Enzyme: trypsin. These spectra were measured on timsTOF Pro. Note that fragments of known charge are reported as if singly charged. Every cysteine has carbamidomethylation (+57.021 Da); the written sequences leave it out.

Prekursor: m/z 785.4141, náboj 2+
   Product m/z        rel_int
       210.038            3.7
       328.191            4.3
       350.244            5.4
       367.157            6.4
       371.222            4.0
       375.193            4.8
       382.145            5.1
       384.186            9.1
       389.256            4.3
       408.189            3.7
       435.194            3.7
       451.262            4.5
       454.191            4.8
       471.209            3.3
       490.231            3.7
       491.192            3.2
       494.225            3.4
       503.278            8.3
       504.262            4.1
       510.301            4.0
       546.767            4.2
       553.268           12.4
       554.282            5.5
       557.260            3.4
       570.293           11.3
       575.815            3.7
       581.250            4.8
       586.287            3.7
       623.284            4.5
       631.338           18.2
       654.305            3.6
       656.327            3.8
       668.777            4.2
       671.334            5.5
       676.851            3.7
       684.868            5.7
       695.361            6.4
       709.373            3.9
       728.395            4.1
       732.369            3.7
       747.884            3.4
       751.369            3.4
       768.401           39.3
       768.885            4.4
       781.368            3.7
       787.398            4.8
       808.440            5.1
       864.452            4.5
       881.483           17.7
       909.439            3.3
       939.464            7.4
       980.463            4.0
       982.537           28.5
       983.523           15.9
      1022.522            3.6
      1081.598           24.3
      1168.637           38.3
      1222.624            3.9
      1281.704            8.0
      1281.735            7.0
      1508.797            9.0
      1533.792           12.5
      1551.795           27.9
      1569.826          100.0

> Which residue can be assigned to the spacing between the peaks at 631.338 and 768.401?
A difference of 137.063 is observed; it matches histidine (H), residue mass 137.059.

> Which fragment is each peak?
mz,ion
371.222,y(3)-NH3
384.186,b(4)-H2O
503.278,y(4)
570.293,b(6)-H2O
575.815,y(10)-H2O^2
631.338,y(5)
671.334,b(7)-H2O
684.868,y(12)^2
728.395,y(13)^2
751.369,y(6)-NH3
768.401,y(6)
864.452,y(7)-NH3
881.483,y(7)
982.537,y(8)
1081.598,y(9)
1168.637,y(10)
1281.704,y(11)
1569.826,precursor

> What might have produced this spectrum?
NSSLSVTLHQDQLK, high

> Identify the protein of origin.
Diphosphomevalonate decarboxylase (Mvd, Q99JF5), residues 37 to 50.

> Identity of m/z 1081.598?
m/z 1081.598 is y(9): the last 9 residues (VTLHQDQLK), charge 1+.